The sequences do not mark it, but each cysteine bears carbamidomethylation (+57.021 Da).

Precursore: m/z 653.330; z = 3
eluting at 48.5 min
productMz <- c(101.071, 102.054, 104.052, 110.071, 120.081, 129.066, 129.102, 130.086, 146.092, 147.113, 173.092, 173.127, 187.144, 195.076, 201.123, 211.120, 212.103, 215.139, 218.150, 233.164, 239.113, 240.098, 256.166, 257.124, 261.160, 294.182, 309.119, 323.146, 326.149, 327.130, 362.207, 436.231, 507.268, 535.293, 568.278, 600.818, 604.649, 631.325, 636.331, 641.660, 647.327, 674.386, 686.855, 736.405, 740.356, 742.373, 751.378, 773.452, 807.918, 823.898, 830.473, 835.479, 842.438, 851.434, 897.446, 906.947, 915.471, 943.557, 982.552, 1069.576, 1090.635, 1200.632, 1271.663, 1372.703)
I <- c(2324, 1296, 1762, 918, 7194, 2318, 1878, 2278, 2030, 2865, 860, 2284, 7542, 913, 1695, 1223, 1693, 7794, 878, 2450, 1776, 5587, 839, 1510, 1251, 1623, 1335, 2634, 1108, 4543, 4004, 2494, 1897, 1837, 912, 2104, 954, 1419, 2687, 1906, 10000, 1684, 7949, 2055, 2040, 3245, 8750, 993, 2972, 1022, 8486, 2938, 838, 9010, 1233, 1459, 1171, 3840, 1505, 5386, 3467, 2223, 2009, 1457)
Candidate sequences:
  QQSLETAMSFVARNTFK | confident, 99%
Modified residues: none | Theoretical neutral mass: 1956.9727 Da | Bonds covered: 13 of 16 | From protein: Collagen alpha-3(VI) chain (COL6A3, P12111) | Protein's organism: Homo sapiens | Observed mass: 1956.968 Da
Explained peaks:
101.071 a1
102.054 imm(E)
104.052 imm(M)
120.081 imm(F)
129.102 y1-H2O
130.086 y1-NH3
147.113 y1
173.092 int TA
173.127 int SL-CO
201.123 int SL
239.113 b2-H2O
240.098 b2-NH3
257.124 b2
294.182 y2
326.149 b3-H2O
327.130 b3-NH3
535.293 y9^2
568.278 b5-H2O
600.818 y10^2
636.331 y11^2
647.327 precursor-H2O^3
686.855 y12^2
736.405 y6
740.356 b7-H2O
742.373 y13-H2O^2
751.378 y13^2
807.918 y14^2
823.898 b15-H2O^2
835.479 y7
842.438 y15-H2O^2
851.434 y15^2
906.947 y16-NH3^2
915.471 y16^2
982.552 y8
1069.576 y9
1271.663 y11
1372.703 y12

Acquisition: Sample organism: Homo sapiens. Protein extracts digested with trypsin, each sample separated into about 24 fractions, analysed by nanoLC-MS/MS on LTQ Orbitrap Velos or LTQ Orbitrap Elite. Digestion of the proteins employed trypsin. Fragmentation | HCD.